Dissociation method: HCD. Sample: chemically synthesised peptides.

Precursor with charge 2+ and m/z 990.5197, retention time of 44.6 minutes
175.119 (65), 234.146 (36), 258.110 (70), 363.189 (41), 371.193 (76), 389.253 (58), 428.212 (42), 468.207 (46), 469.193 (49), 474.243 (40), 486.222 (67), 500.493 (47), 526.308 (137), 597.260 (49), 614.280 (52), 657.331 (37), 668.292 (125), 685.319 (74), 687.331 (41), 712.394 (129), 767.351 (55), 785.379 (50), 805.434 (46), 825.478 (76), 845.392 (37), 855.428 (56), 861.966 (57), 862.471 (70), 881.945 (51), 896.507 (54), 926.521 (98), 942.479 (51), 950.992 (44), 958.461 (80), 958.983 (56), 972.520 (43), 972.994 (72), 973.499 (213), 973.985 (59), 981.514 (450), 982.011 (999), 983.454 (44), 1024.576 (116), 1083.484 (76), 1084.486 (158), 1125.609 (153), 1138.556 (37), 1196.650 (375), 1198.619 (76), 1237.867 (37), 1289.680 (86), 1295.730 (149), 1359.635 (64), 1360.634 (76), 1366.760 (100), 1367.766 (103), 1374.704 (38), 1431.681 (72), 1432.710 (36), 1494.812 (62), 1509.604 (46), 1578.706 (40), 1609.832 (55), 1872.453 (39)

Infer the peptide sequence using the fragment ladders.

The precursor sits at m/z 990.5197 with charge 2+, so the neutral mass is 1979.025 Da.

y-ion ladder, read starting at the C-terminus, from H2O plus a proton (19.018):
y1 175.119: +156.101 = R
y3 389.253: +214.134 = maybe L/I + T; order not shown
y4 526.308: +137.055 = H
y5 712.394: +186.086 = W
y6 825.478: +113.084 = L/I
y7 896.507: +71.029 = A
y8 1024.576: +128.069 = Q
y9 1125.609: +101.033 = T
y10 1196.650: +71.041 = A
y11 1295.730: +99.080 = V
y12 1366.760: +71.030 = A
y13 1494.812: +128.052 = Q
y14 1609.832: +115.020 = D
Difference between MH+ and the last y ion: 370.20 = a gap of unknown composition

The b series goes from the N-terminus, and its starting value is a proton (1.007):
b2 258.110: +257.103 = maybe A + W, or C(+57.02) + P, or E + Q; order not shown
b3 371.193: +113.083 = L/I
b4 486.222: +115.029 = D
b5 614.280: +128.058 = Q
b6 685.319: +71.039 = A
b8 855.428: +170.109 = maybe A + V, or G + L/I; order not shown

Combined: [gap 257.103]LDQAVATQALWH[gap 214.134]R. These steps give only the mass of each gap. Mass does not tell L from I, so L stands for either.

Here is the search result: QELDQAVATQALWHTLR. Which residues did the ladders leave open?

257.103 = QE (calculated 257.101)
214.134 = TL (calculated 214.132)
The peptide's calculated mass is 1979.022 Da.

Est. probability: 99%
Ion assignments: 175.119 y1, 258.110 b2, 371.193 b3, 389.253 y3, 428.212 LDQA internal, 468.207 b4-H2O, 469.193 b4-NH3, 486.222 b4, 526.308 y4, 597.260 b5-NH3, 614.280 b5, 668.292 b6-NH3, 685.319 b6, 712.394 y5, 767.351 b7-NH3, 805.434 y14^2, 825.478 y6, 855.428 b8, 861.966 y15^2, 862.471 y15^2 iso1, 896.507 y7, 981.514 parent-H2O^2, 982.011 parent-NH3^2, 1024.576 y8, 1125.609 y9, 1138.556 b11-NH3, 1196.650 y10, 1295.730 y11, 1366.760 y12, 1367.766 y12 iso1, 1494.812 y13, 1609.832 y14